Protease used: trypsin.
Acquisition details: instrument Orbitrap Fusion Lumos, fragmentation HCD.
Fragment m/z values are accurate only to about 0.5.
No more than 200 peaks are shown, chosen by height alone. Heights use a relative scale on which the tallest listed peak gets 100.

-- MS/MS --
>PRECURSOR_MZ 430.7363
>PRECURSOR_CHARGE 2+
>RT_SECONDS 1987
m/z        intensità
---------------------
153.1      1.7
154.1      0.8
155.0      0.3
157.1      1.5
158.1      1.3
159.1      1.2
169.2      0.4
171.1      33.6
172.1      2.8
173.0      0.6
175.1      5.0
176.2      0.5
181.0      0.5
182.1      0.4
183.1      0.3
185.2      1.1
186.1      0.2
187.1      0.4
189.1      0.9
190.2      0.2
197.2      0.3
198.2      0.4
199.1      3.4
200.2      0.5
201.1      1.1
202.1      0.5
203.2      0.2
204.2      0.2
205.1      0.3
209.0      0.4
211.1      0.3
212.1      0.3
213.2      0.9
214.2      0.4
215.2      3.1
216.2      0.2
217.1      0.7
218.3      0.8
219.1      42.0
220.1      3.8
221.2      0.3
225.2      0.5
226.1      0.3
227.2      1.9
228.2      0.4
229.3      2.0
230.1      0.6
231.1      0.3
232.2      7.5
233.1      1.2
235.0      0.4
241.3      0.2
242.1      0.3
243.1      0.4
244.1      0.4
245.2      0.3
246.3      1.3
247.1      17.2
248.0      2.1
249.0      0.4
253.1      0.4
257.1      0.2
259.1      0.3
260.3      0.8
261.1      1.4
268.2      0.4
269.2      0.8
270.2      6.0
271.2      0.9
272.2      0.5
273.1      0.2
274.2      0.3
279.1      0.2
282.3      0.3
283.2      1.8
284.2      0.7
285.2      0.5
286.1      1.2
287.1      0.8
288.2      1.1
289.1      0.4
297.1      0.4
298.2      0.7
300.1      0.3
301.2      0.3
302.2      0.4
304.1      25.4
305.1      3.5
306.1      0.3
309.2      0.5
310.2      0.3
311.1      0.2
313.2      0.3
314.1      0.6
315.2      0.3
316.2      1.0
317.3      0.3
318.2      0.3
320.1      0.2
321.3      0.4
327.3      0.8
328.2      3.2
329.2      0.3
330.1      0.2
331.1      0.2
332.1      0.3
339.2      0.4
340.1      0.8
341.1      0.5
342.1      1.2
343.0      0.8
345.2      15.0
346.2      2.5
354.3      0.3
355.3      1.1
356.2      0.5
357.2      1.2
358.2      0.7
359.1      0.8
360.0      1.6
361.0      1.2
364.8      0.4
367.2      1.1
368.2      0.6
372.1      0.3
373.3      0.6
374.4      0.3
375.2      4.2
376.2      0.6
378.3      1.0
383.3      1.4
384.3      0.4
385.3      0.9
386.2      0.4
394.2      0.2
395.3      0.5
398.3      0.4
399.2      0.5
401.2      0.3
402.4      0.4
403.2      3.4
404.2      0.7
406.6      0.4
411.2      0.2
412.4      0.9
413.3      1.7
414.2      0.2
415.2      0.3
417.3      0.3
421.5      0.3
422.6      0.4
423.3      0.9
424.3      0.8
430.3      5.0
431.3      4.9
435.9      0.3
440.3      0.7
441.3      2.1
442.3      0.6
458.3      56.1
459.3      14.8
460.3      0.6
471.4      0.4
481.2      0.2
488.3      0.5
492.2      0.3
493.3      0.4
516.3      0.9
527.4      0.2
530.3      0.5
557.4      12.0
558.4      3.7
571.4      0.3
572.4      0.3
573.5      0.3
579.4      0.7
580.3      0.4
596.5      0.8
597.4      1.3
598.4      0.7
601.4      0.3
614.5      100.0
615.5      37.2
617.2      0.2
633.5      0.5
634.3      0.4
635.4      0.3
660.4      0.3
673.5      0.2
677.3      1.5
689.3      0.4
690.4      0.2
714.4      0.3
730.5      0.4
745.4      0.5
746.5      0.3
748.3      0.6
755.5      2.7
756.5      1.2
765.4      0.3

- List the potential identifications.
  DMGVLIGR (0.99)

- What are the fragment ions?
  - 175.1: y1
- 215.2: y2-NH3
- 219.1: a2
- 232.2: y2
- 247.1: b2
- 304.1: b3
- 328.2: y3-NH3
- 345.2: y3
- 375.2: a4
- 403.2: b4
- 404.2: b4 M+1
- 441.3: y4-NH3
- 442.3: y4-NH3 M+1
- 458.3: y4
- 459.3: y4 M+1
- 557.4: y5
- 558.4: y5 M+1
- 614.5: y6
- 615.5: y6 M+1

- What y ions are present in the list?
  y1, y2, y3, y4, y5 and y6.

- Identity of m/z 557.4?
  At m/z 557.4 the ion is y5, which denotes the last 5 residues (VLIGR), charge 1+.

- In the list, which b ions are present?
  b2, b3 and b4.

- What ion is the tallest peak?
  The ion y6 gives the peak at m/z 614.5; it corresponds to the last 6 residues (GVLIGR), charge 1+.